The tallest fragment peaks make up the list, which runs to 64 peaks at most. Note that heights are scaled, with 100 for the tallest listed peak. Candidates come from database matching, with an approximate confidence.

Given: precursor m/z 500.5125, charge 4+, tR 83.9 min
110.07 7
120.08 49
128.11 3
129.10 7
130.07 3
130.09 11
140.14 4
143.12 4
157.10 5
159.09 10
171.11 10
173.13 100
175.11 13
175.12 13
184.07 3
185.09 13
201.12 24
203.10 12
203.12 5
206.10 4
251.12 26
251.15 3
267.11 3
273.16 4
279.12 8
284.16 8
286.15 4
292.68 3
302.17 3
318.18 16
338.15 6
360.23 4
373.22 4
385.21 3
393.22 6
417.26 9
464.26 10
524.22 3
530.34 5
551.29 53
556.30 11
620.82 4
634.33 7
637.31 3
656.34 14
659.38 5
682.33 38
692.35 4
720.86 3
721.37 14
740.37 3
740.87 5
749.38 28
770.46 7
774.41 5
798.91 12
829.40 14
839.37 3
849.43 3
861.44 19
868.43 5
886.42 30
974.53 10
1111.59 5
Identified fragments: y1 at 175.12 | y2 at 417.26 | y3 at 530.34 | y4 at 659.38 | y5 at 774.41 | y6 at 861.44 | y7 at 974.53 | y8 at 1111.59 | y8²⁺ at 556.30 | y9²⁺ at 620.82 | y10²⁺ at 656.34 | y11²⁺ at 749.38 | y12²⁺ at 798.91 | y13²⁺ at 849.43 | b2 at 201.12 | b3 at 302.17 | y11-H2O²⁺ at 740.37 | y11-NH3²⁺ at 740.87 | b3-H2O at 284.16 | b4-H2O at 385.21 | a2 at 173.13 | int(TT-CO) at 175.11 | int(TT-H2O) at 185.09 | int(TT) at 203.10 | int(HL) at 251.15 | int(EH) at 267.11 | int(VW) at 286.15 | int(AEH) at 338.15 | int(WAEH) at 524.22 | imm(H) at 110.07 | imm(W) at 159.09
Peptide: SLTTVWAEHLSDELK[+114.0429]R (99%)
Modified residues: a diglycine remnant of ubiquitin on K15
Monoisotopic mass: 1998.0171 Da
Error: +1.9 ppm
Intensity explained: 50%
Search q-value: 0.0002
Protein: 60s ribosomal protein l3 (A0A0F7SSD0)
Position in protein: 101-116
Neutral mass: 1998.021 Da

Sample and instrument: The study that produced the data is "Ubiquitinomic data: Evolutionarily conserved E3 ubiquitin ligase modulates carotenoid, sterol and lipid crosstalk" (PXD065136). Material from Phaffia rhodozyma was analysed. The sample: strain: CBS 6938; material: cells; time: 12 h culture; extract: K-ε-GG ubiquitin remnant peptide enrichment. Proteins were cut into peptides with trypsin. The measurements used Q Exactive HF-X as the mass spectrometer and HCD for fragmentation.